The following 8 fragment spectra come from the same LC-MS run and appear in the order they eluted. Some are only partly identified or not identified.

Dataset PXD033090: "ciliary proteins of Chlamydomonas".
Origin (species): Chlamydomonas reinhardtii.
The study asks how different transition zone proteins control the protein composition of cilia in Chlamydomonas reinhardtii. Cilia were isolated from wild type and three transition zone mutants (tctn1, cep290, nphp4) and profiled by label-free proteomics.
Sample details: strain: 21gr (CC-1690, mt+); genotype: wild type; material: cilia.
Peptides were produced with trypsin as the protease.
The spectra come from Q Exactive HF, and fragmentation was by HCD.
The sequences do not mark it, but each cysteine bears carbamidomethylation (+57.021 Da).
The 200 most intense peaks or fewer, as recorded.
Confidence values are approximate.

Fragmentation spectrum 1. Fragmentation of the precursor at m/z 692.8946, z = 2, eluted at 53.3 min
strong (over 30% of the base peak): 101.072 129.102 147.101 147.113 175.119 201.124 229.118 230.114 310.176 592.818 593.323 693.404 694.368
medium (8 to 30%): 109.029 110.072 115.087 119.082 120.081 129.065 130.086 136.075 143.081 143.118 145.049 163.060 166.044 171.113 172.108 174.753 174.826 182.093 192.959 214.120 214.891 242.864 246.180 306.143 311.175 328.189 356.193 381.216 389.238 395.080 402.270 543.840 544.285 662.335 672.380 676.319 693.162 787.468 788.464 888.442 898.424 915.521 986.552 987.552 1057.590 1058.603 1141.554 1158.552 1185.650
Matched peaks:
ion	m/z
immonium Q	101.072
y1-H2O	129.102
y1-NH3	130.086
y1	147.113
a2	201.124
b2	229.118
b3-H2O	310.176
b3	328.189
b4-H2O	381.216
y4	402.270
y8	787.468
y9	915.521
y10	986.552
y10 13C	987.552
y11	1057.590
Proposed peptide: EVVAAQGQTVAALK - confident
Molecular formula: C60H105N17O20 | Measured neutral mass: 1383.775 Da

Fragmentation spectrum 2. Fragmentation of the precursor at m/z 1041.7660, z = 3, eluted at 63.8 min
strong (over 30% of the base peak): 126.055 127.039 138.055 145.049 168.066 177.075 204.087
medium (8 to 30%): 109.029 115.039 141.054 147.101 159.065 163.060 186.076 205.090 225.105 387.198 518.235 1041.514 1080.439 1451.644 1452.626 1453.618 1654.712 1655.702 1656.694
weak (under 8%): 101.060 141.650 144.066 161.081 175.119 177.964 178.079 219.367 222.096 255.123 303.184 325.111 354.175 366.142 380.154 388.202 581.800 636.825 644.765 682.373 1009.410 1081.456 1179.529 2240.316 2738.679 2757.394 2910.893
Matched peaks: nothing assigned
Proposed peptide: no peptide assigned
Measured neutral mass: 3122.276 Da

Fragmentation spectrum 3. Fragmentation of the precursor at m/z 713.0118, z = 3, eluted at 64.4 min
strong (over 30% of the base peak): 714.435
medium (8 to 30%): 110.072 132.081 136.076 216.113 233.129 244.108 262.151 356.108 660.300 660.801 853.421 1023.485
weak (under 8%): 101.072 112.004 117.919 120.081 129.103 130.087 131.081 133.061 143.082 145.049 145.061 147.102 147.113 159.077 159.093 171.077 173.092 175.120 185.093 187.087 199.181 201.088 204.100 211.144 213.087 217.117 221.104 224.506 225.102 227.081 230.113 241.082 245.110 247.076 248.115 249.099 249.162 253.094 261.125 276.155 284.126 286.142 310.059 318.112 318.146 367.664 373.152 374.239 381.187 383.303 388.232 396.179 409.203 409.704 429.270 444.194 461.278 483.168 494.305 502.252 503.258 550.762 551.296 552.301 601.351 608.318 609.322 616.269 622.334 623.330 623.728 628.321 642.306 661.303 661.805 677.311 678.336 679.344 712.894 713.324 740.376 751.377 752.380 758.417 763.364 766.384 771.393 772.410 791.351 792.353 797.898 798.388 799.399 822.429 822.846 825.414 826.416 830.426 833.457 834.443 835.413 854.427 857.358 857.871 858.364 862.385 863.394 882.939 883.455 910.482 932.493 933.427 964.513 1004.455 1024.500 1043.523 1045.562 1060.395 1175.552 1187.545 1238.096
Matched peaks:
ion	m/z
immonium H	110.072
y1-H2O	129.103
y1-NH3	130.087
y1	147.113
immonium W	159.093
a2	216.113
a2 13C	217.117
b2	244.108
b2 13C	245.110
y2	276.155
b3	373.152
b4	444.194
y4	502.252
y4 13C	503.258
y13++	740.376
y7	771.393
y14++	797.898
y16++	882.939
Proposed peptide: GWEAVDLTNDHKPTAPEEK - fairly confident
Molecular formula: C93H141N25O33 | Measured neutral mass: 2136.014 Da

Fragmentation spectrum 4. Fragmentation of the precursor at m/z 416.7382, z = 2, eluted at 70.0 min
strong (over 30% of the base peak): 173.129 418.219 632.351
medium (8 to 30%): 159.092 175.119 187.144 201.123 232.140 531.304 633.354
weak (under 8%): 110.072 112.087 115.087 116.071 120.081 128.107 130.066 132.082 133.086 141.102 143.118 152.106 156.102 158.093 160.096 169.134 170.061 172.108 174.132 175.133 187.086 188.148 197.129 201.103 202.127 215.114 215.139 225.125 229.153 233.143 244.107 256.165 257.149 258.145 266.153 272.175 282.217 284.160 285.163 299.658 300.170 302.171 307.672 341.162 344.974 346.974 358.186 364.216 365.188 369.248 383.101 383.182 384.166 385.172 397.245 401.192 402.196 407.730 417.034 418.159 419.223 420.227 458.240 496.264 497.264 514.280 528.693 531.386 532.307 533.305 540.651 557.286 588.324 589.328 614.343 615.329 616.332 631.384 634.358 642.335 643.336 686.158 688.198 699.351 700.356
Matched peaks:
ion	m/z
immonium R-NH3	112.087
y1-NH3	158.093
immonium W	159.092
immonium W 13C	160.096
a2	173.129
a2 13C	174.132
y1	175.119
internal LT-CO	187.144
internal LT-CO 13C	188.148
internal LT-H2O	197.129
b2	201.123
b2 13C	202.127
y2-NH3	215.114
internal LT	215.139
y2	232.140
y2 13C	233.143
internal WG	244.107
y4++	266.153
internal LW-CO	272.175
b3-H2O	284.160
b3-H2O 13C	285.163
internal LW	300.170
b3	302.171
y5-H2O++	307.672
y6-H2O++	364.216
b4-H2O	397.245
y3-NH3	401.192
y3-NH3 13C	402.196
precursor-H2O++	407.730
internal TLWG	458.240
y4-NH3	514.280
y4	531.304
y4 13C	532.307
y4 13C2	533.305
y5-H2O	614.343
y5-NH3	615.329
y5-NH3 13C	616.332
y5	632.351
y5 13C	633.354
y5 13C2	634.358
Proposed peptide: SLTLWGR - tentative
Measured neutral mass: 831.462 Da

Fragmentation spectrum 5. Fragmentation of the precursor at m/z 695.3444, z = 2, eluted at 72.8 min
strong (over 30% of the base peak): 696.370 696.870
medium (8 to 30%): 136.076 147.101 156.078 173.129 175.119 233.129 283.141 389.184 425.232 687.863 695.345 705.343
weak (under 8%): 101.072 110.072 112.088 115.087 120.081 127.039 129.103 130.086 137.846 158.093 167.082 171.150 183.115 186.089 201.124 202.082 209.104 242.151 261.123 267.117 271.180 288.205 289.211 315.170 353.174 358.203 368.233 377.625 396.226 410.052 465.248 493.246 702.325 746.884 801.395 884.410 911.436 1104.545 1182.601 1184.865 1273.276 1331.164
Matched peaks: nothing assigned
Proposed peptide: no peptide assigned
Measured neutral mass: 1388.674 Da

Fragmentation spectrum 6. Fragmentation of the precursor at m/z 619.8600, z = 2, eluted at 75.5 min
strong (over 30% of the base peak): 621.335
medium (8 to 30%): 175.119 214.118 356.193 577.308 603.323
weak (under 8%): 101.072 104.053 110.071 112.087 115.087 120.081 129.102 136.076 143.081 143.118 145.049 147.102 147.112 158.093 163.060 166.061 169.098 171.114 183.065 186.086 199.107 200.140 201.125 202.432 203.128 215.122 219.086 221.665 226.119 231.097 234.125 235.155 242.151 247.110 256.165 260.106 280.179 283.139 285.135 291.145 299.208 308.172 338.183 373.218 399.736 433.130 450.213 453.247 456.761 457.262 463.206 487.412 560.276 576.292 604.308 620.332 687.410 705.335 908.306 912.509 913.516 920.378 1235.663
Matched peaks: nothing assigned
Proposed peptide: unknown
Measured neutral mass: 1237.705 Da

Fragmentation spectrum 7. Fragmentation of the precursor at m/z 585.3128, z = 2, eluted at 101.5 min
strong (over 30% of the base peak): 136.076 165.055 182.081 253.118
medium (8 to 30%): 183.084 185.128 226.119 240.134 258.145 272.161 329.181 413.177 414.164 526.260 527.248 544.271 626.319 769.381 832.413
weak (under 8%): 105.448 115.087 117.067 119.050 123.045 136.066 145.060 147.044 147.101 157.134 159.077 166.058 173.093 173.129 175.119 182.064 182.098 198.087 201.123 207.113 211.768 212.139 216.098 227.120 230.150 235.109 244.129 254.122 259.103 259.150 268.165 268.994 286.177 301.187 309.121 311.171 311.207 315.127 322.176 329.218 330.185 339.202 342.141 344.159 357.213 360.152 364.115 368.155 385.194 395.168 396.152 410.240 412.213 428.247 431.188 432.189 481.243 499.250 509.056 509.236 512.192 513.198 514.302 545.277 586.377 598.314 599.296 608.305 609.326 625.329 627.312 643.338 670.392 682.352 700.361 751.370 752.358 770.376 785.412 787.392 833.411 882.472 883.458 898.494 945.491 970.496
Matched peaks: nothing assigned
Proposed peptide: no peptide assigned
Measured neutral mass: 1168.611 Da

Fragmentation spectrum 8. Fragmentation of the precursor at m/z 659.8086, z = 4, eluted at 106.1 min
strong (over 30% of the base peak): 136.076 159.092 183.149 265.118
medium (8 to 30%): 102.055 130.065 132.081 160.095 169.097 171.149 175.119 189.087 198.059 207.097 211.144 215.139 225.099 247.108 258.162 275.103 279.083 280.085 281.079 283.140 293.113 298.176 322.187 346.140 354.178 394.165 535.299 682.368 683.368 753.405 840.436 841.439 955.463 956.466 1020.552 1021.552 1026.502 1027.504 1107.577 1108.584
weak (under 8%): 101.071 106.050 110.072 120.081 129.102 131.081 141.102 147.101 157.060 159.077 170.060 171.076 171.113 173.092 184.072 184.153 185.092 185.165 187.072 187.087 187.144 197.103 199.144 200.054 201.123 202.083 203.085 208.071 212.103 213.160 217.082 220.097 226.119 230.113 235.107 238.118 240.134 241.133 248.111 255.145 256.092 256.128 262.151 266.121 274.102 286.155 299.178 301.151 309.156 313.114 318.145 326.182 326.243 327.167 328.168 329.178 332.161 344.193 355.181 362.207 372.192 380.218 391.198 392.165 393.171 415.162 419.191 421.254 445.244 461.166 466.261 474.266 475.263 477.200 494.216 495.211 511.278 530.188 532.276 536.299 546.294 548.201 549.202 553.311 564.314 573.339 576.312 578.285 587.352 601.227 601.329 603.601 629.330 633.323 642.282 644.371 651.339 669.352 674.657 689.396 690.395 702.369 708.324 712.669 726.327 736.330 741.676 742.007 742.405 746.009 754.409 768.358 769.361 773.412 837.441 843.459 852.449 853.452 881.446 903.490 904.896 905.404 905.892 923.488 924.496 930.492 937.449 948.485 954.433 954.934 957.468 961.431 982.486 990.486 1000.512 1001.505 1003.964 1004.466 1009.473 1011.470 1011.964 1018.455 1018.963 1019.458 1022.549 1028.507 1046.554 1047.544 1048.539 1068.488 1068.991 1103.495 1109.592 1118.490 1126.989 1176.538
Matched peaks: nothing assigned
Proposed peptide: no reliable match
Measured neutral mass: 2635.205 Da
Part of the spectrum fits: EYADSAFNVFR [z=2] - y1 175.119, b2 293.113, y2 322.187, y3 421.254, y4 535.299, y5 682.368, y6 753.405, y7 840.436, y8 955.463, y9 1026.502